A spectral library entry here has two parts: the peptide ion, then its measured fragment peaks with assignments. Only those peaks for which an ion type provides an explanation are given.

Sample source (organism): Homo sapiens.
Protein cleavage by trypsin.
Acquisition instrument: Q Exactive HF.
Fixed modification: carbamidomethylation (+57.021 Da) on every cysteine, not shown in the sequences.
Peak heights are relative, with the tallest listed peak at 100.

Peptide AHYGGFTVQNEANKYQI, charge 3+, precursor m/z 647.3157
(979.487 22) <y8>
(961.458 22) <b9>
(865.448 13) <y7>
(833.392 34) <b8>
(815.384 27) <b8-H2O>
(736.406 20) <y6>
(734.325 61) <b7>
(716.314 75) <b7-H2O>
(706.331 15) <a7>
(665.351 13) <y5>
(633.275 37) <b6>
(534.269 12) <NKYQ internal>
(372.166 28) <b3>
(243.138 17) <y2-NH3>
(242.150 25) <y2-H2O>
(209.104 55) <b2>
(136.076 100) <immonium Y>
Estimated confidence: confident